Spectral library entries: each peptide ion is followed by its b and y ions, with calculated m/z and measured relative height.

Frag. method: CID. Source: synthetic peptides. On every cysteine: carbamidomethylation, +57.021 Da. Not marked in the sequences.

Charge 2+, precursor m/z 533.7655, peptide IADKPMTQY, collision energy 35
182.081 279 y1
185.128 283 b2
263.155 1 b5++
300.155 85 b3
310.140 132 y2
328.675 2 b6++
379.199 59 b7++
384.191 1 y6++
411.187 118 y3
428.250 170 b4
441.705 7 y7++
443.229 546 b8++
477.223 57 y8++
525.303 611 b5
542.228 3 y4
639.281 306 y5
656.344 216 b6
757.391 486 b7
767.376 120 y6
882.403 999 y7
885.450 832 b8
953.440 268 y8

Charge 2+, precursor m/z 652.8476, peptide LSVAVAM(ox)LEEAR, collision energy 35
201.123 16 b2
246.156 102 y2
300.192 33 b3
371.229 95 b4
375.199 284 y3
382.684 3 y6++
418.203 9 y7++
467.737 20 y8++
470.297 171 b5
503.255 30 y9++
504.241 231 y4
541.334 55 b6
552.790 280 y10++
596.306 79 y11++
617.325 183 y5
688.370 44 b7
764.361 322 y6
801.454 94 b8
835.398 999 y7
930.496 138 b9
934.466 361 y8
1005.503 274 y9
1059.539 84 b10
1104.572 26 y10
1130.576 56 b11
1191.604 7 y11

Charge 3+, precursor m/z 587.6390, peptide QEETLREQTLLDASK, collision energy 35
234.145 45 y2
258.108 88 b2
267.150 18 y5++
305.182 325 y3
323.692 79 y6++
374.216 91 y7++
379.196 13 b6++
387.151 44 b3
420.209 243 y4
438.245 49 y8++
443.717 68 b7++
488.199 72 b4
502.767 101 y9++
507.746 24 b8++
533.293 686 y5
558.270 40 b9++
580.817 648 y10++
601.283 27 b5
614.812 34 b10++
637.359 772 y11++
646.377 465 y6
671.354 51 b11++
687.883 808 y12++
728.868 37 b12++
747.425 495 y7
752.404 999 y13++
757.384 24 b6
764.386 6 b13++
807.902 111 b14++
816.926 59 y14++
875.483 79 y8
886.427 42 b7
1004.526 38 y9
1014.485 9 b8
1273.711 7 y11

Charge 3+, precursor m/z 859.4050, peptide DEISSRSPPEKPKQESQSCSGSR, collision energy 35
245.077 21 b2
262.151 2 y2
319.172 24 y3
327.137 11 y6++
358.161 13 b3
388.183 4 b7++
391.167 5 y7++
406.204 53 y4
436.709 1 b8++
445.193 18 b4
499.204 10 y9++
532.225 12 b5
563.233 10 y10++
566.235 79 y5
613.804 22 b11++
627.281 91 y11++
653.267 236 y6
662.331 85 b12++
675.807 999 y12++
688.326 158 b6
726.378 250 b13++
739.854 388 y13++
775.358 281 b7
781.326 401 y7
790.407 133 b14++
852.902 28 y15++
868.358 401 y8
872.411 26 b8
898.445 81 b16++
901.429 280 y16++
944.945 167 y17++
962.474 133 b17++
969.464 17 b9
997.400 544 y9
1005.990 57 b18++
1022.995 50 y18++
1066.511 73 y19++
1086.005 57 b19++
1098.506 657 b10
1110.027 146 y20++
1125.459 651 y10
1158.032 23 b21++
1166.569 68 y21++
1201.548 87 b22++
1226.601 920 b11
1253.554 116 y11
1323.654 9 b12
1350.607 456 y12
1451.749 15 b13
1478.702 15 y13
1579.807 3 b14
1607.744 10 y14
1704.797 7 y15
1801.850 5 y16

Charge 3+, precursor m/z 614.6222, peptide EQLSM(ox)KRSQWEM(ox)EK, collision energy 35
212.099 20 y3++
258.108 102 b2
276.155 18 y2
369.660 7 y5++
371.193 30 b3
423.191 76 y3
445.232 15 b7++
458.225 5 b4
477.205 16 y7++
552.233 46 y4
555.256 142 y8++
619.303 41 y9++
645.817 12 b10++
692.821 111 y10++
710.338 67 b11++
736.337 570 y11++
738.313 85 y5
783.856 32 b12++
792.879 999 y12++
848.377 247 b13++
866.371 8 y6
889.456 3 b7
953.403 37 y7
976.488 6 b8
1109.504 4 y8
1237.599 1 y9